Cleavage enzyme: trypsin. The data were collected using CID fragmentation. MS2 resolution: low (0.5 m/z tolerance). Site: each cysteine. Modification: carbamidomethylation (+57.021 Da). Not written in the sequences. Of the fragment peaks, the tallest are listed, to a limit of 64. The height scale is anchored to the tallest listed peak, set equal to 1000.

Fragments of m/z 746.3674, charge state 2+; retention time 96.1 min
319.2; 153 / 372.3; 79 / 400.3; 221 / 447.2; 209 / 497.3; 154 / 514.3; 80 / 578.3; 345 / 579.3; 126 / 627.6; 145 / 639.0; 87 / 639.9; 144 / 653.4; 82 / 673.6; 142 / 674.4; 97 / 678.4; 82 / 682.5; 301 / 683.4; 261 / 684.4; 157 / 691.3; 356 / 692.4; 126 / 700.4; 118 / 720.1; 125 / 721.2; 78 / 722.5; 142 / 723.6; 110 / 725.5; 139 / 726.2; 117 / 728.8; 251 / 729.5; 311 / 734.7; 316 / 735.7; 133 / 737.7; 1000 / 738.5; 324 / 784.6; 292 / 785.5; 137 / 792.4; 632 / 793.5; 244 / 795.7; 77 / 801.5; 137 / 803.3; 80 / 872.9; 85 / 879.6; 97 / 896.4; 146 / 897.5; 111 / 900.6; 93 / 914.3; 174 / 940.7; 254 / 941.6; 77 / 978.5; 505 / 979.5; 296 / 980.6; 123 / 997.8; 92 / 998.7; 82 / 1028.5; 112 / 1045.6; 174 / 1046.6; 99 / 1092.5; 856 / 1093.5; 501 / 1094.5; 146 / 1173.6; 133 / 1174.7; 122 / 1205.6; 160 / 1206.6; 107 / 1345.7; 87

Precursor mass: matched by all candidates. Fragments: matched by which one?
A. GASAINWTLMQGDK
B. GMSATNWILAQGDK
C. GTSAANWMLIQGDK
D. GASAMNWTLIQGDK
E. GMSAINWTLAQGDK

Result: A, GASAINWTLMQGDK. How many b and y ions match? 18 for A, 6 for B, 6 for C, 9 for D and 5 for E.

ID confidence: very strong
Interpreted peaks: y_3 319.2, a_5 372.3, b_5 400.3, y_4 447.2, b_6-NH3 497.3, b_6 514.3, y_5 578.3, y_5 iso1 579.3, y_11 2+ 639.0, y_12 2+ 682.5, y_6 691.3, y_6 iso1 692.4, b_7 700.4, p-H2O 2+ 737.7, y_7 792.4, y_7 iso1 793.5, b_8 801.5, b_9-H2O 896.4, b_9 914.3, y_8 978.5, y_8 iso1 979.5, b_10-NH3 1028.5, b_10 1045.6, b_10 iso1 1046.6, y_9 1092.5, y_9 iso1 1093.5, b_11 1173.6, b_11 iso1 1174.7, y_10 1205.6, y_10 iso1 1206.6, b_13 or y_12-H2O 1345.7